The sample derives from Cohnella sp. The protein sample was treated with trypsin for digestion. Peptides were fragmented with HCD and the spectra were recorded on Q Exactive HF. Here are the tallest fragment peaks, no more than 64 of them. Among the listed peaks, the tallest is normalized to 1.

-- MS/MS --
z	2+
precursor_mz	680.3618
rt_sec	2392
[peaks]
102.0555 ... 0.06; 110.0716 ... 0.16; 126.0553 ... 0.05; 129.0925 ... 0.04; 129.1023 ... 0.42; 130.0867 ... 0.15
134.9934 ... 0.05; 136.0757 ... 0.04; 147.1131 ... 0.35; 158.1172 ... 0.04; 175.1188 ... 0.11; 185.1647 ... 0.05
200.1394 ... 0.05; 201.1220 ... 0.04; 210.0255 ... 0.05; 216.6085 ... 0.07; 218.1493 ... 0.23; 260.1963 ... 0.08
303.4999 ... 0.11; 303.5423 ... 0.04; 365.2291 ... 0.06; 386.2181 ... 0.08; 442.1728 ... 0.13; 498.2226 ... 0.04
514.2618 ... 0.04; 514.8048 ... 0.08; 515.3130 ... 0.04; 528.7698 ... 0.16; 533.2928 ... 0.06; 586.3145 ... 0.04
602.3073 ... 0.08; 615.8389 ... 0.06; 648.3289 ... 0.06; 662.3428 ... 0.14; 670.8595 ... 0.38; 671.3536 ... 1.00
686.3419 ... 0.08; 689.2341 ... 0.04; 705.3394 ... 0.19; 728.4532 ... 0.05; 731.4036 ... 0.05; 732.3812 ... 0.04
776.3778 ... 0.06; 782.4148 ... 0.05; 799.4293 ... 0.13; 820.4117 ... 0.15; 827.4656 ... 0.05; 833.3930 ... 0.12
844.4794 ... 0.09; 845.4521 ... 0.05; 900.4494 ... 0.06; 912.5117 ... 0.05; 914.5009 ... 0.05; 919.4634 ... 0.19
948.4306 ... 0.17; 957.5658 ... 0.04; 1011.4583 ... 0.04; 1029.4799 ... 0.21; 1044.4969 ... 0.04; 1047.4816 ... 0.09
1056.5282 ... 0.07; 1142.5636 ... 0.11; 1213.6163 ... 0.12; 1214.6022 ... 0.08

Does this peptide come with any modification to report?
No reportable modification.

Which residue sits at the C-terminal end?
It is lysine (K).

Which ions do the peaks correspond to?
a1 102.0555; y1-18 129.1023; y1-17 130.0867; y1 147.1131; y2-18 200.1394; y2-17 201.1220; y2 218.1493; b5-18 498.2226; int LRDE 514.2618; y9(2+) 514.8048; y11(2+) 615.8389; precursor-18(2+) 671.3536; y6 731.4036; y7-17 827.4656; y7 844.4794; b8 900.4494; y8 957.5658; b9-18 1011.4583; b9 1029.4799; b10 1142.5636; b11 1213.6163

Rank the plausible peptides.
ESDAILRDEIAK (0.99)

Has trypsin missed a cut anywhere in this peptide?
1 found, after R7.

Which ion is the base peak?
The identity of the m/z 671.3536 peak is precursor-18(2+): the whole peptide after loss of water.

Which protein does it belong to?
GMP synthase [glutamine-hydrolyzing] (guaA, A0A3D9I152, Cohnella phaseoli), residues 414 to 425 (not unique: other genes encoding it, 1).